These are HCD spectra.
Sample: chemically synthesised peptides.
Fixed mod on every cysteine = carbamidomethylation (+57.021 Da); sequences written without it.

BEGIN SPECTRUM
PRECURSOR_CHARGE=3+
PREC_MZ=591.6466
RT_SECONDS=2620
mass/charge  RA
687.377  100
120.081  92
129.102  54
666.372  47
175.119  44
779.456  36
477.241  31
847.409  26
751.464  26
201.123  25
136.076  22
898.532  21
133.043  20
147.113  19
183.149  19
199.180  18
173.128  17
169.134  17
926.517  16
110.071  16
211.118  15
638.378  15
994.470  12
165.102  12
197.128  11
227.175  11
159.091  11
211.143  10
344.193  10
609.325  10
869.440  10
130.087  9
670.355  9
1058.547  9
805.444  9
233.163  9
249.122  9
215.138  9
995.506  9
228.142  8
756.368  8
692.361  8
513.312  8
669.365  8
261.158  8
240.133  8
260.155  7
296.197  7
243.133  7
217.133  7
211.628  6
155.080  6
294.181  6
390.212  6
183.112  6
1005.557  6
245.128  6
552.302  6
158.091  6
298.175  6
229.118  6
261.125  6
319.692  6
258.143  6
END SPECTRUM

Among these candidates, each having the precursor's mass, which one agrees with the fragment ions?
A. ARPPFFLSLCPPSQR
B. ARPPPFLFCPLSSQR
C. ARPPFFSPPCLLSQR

B, which is ARPPPFLFCPLSSQR. Matched b and y ion counts: 5 for A, 14 for B and 5 for C.

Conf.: firm
Marked peaks: immonium F (120.081); immonium C(cam) (133.043); y1-NH3 (158.091); internal-LS-CO (173.128); y1 (175.119); internal-LS-H2O (183.112); internal-PL-CO (183.149); internal-LS (201.123); b2-NH3 (211.118); internal-PL (211.143); b4²⁺ (211.628); internal-PF-CO (217.133); b2 (228.142); internal-FL-CO (233.163); internal-PF (245.128); b5²⁺ (260.155); internal-FL (261.158); internal-PLS (298.175); y6²⁺ (344.193); y3 (390.212); y4 (477.241); a6 (638.378); b6 (666.372); y6-H2O (669.365); y6-NH3 (670.355); y6 (687.377); b12²⁺ (692.361); a7 (751.464); b7 (779.456); y7 (847.409); a8 (898.532); b8 (926.517); y8 (994.470)